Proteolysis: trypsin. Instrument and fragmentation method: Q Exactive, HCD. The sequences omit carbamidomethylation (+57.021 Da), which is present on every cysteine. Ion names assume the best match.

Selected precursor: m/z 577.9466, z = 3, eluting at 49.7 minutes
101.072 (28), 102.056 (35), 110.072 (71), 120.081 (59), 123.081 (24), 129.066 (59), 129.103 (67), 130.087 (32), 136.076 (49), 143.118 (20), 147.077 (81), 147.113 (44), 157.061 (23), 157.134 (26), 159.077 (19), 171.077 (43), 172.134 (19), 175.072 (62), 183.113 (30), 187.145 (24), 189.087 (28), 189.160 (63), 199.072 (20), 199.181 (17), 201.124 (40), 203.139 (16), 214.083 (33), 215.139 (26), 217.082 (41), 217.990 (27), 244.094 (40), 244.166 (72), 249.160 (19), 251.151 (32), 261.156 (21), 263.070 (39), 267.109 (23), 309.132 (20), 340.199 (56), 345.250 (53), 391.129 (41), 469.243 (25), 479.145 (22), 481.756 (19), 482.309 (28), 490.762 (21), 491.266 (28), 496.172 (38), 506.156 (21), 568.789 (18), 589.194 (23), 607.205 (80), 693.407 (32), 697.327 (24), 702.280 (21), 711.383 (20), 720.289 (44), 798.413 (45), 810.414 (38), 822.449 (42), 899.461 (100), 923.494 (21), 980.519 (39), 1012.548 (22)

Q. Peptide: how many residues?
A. Residues: 14.

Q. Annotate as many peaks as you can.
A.
203.139: y2 +LA
340.199: y3 +H
469.243: y4 +E
711.383: y5 +K[GG]
798.413: y6 +S
899.461: y7 +T
1012.548: y8 +I
217.082: b2 +TD
479.145: b4 +M[Oxidation]D
607.205: b5 +Q
720.289: b6 +I
199.072: b2-H2O
589.194: b5-H2O
702.280: b6-H2O
189.087: a2
391.129: internal M[Oxidation]DQ
506.156: internal DM[Oxidation]DQ
101.072: Q immonium
102.056: E immonium
110.072: H immonium

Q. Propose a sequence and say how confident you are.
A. {"TDM[Oxidation]DQIITSK[GG]EHLA": 0.99}

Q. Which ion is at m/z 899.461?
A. At m/z 899.461 the ion is y7, which denotes the last 7 residues (TSKEHLA), charge 1+.

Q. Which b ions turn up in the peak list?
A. b2, b4, b5 and b6.

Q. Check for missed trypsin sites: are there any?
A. No, none.